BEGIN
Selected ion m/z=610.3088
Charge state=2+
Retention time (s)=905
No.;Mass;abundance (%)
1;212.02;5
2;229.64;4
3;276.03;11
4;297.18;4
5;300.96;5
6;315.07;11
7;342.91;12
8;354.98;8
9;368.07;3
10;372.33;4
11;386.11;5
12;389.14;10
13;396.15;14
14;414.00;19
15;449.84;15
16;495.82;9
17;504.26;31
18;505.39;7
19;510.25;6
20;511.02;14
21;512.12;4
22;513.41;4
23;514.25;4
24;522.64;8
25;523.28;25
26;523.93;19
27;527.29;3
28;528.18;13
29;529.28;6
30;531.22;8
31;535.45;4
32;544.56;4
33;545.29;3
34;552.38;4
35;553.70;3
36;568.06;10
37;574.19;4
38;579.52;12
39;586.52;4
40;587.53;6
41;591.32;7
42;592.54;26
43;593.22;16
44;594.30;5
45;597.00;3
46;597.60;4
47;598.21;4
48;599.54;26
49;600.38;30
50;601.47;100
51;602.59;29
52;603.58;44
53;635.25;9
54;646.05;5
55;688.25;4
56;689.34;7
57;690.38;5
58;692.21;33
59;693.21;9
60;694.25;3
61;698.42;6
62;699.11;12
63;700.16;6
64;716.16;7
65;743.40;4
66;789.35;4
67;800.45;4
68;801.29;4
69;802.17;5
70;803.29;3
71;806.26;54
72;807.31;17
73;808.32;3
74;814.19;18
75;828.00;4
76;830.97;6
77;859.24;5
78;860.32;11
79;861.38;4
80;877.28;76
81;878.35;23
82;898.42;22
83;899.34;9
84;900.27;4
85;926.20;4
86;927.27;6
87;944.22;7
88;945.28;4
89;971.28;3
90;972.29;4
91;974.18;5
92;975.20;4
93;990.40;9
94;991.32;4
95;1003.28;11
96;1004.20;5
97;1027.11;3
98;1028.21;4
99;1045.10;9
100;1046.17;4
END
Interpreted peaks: 276.03 (y2 +TR) | 389.14 (y3 +L) | 504.26 (y4 +D) | 635.25 (y5 +M) | 692.21 (y6 +G) | 806.26 (y7 +N) | 877.28 (y8 +A) | 990.40 (y9 +I) | 495.82 (y9 2+) | 531.22 (y10 2+ +A) | 414.00 (b5) | 528.18 (b6 +N) | 716.16 (b8 +GM) | 860.32 (y8-NH3) | 212.02 (b3-H2O) | 396.15 (b5-H2O) | 510.25 (b6-H2O) | 568.06 (b7-NH3) | 699.11 (b8-NH3) | 814.19 (b9-NH3) | 927.27 (b10-NH3) | 315.07 (a4) | 386.11 (a5) | 688.25 (a8) | 601.47 (precursor-H2O 2+) | 505.39 (y4 M+1) | 529.28 (b6 M+1) | 693.21 (y6 M+1) | 700.16 (b8-NH3 M+1) | 807.31 (y7 M+1) | 861.38 (y8-NH3 M+1) | 878.35 (y8 M+1) | 991.32 (y9 M+1)
Ranked matches:
* GTAIANGMDLTR (99%)
Modifications: none; Calculated mass: 1218.6027 Da; Error: +0.3 ppm; Cleavages seen: 9 of 11; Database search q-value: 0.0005; Neutral mass: 1218.603 Da; Order taken from the database: G1-T2, T11-R12

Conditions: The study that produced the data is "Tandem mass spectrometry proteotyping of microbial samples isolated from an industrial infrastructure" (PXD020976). Cell pellets lysed in LDS buffer with bead-beating, short SDS-PAGE migration, in-gel trypsin digestion, nanoLC C18 gradient, LTQ-Orbitrap XL MS/MS. The peptides come from proteins digested with trypsin. Fragment m/z values are accurate only to about 0.5.